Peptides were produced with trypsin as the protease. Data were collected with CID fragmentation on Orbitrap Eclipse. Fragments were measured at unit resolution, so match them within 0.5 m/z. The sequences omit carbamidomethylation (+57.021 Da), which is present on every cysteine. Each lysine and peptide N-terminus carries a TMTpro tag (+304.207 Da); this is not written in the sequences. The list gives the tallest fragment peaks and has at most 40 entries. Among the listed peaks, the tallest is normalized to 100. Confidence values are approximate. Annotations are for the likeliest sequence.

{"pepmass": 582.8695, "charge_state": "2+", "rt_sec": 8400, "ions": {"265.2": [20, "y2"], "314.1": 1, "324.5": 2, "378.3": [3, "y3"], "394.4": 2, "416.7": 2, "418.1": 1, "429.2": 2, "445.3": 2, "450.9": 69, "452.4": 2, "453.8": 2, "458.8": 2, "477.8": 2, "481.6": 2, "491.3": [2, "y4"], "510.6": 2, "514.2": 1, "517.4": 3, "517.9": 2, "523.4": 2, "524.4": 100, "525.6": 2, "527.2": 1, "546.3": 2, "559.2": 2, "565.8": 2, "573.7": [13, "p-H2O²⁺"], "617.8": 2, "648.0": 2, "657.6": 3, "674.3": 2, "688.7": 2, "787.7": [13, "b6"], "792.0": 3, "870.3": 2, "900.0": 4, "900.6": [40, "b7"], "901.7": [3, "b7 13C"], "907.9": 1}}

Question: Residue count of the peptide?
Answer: Length: 9 residues.

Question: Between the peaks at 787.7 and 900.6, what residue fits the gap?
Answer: Here the gap is 112.9, a match for leucine or isoleucine (L/I) with its residue mass of 113.1.

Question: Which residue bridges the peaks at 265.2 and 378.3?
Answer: Difference 113.1, in line with leucine or isoleucine (L/I) (residue mass 113.1).

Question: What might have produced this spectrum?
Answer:
- IAGAGLLFV: firm

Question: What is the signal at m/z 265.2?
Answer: The peak at m/z 265.2 belongs to y2, i.e. the last 2 residues (FV), charge 1+.